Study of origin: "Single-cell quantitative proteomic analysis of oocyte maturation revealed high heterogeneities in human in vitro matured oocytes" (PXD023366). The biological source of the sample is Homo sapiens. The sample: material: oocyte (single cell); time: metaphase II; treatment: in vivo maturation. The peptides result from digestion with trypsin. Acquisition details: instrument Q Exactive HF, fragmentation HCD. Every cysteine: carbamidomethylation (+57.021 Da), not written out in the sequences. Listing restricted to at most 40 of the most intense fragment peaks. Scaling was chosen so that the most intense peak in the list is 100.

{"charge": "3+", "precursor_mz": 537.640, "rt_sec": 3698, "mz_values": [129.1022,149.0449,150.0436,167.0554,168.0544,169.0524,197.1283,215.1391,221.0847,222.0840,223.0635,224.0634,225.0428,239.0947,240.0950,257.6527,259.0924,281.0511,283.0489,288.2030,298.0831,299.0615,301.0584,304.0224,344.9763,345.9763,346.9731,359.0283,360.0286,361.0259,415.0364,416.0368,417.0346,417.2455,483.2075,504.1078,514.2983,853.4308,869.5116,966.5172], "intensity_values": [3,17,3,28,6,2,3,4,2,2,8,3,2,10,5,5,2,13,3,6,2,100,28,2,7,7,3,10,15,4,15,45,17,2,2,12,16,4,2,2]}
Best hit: EIEELKELLPEIR
Certainty: 90%
Modifications: none
Formula: C72H123N17O24
Calculated mass: 1609.8927 Da
Bonds covered: 4 of 12
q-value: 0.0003
From protein: Nuclear autoantigenic sperm protein (NASP, P49321)
Taxon: Homo sapiens
Neutral mass: 1609.898 Da
Peak labels:
514.2983 y(4)
288.2030 y(2)
257.6527 y(4)²⁺
853.4308 b(7)-H2O
215.1391 a(2)
966.5172 b(8)-H2O
483.2075 b(4)-H2O
869.5116 y(7)
417.2455 y(3)